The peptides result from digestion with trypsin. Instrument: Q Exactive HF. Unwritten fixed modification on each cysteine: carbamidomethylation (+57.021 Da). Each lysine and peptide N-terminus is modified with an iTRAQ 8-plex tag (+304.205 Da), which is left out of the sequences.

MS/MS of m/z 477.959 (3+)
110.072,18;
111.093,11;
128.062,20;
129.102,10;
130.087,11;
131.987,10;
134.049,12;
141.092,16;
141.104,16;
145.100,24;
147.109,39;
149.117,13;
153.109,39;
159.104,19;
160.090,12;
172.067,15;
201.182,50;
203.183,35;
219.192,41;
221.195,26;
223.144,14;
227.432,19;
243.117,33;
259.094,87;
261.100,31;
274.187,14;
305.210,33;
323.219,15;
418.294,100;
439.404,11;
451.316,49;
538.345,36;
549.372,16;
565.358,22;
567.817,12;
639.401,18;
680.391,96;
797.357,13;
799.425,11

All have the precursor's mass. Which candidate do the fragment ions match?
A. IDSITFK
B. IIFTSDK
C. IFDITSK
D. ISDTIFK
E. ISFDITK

Pick C, IFDITSK.

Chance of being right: 0.98
Annotation: 305.210 (cleaved tag) | 418.294 (b1) | 451.316 (y1) | 538.345 (y2) | 565.358 (b2) | 639.401 (y3) | 680.391 (b3)